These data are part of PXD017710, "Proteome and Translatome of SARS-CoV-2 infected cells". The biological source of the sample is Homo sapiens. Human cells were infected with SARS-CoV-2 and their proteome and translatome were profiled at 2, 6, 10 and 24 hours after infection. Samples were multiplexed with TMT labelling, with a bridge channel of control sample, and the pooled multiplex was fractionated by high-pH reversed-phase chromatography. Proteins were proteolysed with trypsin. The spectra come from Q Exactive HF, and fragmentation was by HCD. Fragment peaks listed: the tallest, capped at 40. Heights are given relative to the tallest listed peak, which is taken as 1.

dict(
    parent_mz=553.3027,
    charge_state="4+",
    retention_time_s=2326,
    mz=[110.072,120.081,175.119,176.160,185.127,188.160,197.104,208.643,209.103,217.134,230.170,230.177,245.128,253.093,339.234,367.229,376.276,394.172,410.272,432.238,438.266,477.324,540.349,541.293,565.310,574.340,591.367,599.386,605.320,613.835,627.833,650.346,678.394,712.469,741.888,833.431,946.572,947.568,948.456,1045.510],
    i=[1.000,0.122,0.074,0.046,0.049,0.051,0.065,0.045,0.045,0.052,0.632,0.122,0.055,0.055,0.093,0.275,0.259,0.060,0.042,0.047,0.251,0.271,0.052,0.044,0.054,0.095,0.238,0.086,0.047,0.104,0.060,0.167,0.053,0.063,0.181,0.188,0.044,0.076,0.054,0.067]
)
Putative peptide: (+229.16)-HAPN(+0.98)GRPFFIDHNTK(+229.16)
Estimated confidence: confident
Could also be: n/a
Formula: C95[13C]8H154N26[15N]2O26
Precursor error: +0.8 ppm
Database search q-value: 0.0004
Precursor neutral mass: 2209.182 Da
Annotation:
Imm-H	110.072
Imm-F	120.081
internal PF-CO	217.134
whole tag	230.170
internal PF	245.128
internal DH	253.093
a1+	339.234
b1+	367.229
y1+	376.276
a2+	410.272
b6++	432.238
b2+	438.266
y2+	477.324
y3-NH3+	574.340
y3+	591.367
b9++	627.833
b4+	650.346
b11++	741.888